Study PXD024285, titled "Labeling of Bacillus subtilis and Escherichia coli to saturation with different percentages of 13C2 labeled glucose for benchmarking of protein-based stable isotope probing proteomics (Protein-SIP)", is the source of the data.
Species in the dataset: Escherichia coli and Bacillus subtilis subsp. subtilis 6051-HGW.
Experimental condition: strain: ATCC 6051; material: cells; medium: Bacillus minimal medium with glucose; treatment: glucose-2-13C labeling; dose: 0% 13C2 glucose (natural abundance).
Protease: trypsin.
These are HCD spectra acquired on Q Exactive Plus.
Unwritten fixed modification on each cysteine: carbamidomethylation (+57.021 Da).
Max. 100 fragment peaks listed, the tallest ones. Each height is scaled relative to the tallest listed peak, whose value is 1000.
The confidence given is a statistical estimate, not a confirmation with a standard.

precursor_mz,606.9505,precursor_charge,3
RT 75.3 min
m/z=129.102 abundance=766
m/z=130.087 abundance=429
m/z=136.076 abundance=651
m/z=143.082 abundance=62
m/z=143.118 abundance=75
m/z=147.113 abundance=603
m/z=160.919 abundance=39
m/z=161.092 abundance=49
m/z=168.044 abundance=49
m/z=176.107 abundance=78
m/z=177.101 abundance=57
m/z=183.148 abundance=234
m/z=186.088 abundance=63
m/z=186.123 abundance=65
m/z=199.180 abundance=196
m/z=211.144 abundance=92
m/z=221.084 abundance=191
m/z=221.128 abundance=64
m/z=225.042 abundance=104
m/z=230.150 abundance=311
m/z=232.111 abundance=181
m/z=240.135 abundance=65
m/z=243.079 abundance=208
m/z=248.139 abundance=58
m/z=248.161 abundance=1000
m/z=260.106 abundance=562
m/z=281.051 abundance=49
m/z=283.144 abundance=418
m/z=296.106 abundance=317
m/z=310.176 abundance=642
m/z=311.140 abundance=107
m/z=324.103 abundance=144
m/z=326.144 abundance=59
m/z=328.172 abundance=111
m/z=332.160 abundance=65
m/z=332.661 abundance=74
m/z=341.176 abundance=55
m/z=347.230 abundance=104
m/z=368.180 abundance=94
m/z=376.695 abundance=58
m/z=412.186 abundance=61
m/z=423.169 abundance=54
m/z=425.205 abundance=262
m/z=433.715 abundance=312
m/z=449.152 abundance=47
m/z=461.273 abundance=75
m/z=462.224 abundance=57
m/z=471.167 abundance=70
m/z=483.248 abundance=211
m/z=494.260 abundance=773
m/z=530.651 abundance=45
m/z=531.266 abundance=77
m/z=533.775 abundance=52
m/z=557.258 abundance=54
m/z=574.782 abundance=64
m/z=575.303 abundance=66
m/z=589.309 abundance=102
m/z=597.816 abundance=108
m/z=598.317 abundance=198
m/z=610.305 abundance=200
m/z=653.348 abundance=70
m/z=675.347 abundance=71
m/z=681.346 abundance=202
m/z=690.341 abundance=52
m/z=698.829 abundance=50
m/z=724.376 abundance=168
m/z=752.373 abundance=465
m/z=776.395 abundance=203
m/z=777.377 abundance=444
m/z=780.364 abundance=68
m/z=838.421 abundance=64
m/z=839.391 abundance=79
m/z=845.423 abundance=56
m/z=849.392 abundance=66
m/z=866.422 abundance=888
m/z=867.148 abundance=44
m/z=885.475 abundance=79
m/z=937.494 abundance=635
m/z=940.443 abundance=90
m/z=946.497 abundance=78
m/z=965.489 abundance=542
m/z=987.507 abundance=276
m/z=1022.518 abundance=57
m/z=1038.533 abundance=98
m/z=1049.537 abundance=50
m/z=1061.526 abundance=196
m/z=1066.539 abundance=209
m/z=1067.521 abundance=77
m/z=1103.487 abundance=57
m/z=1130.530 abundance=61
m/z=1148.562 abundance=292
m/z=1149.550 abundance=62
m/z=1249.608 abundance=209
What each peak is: y1 +K 147.11, y2 +Y 310.18, y3 +D 425.21, y5 +HI 675.35, y6 +T 776.40, y8 +GI 946.50, y9 +N(deam) 1061.53, y9^2 531.27, y10 +S 1148.56, y10^2 574.78, y11 +T 1249.61, y13^2 +YF 780.36, b2 +VC 260.11, b3 +Y 423.17, y1-H2O 129.10, y1-NH3 130.09, a2 232.11, int(YFT) 412.19, int(CYF) 471.17, imm(Y) 136.08
Proposed peptide: VCYFTSN(deam)GITHIDYK (prob. 99%)
Monoisotopic mass: 1817.8294 Da; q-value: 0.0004; Protein's organism: Bacillus subtilis; Neutral mass: 1817.830 Da; Residues whose order the peaks leave open: V1-C2, G8-I9, H11-I12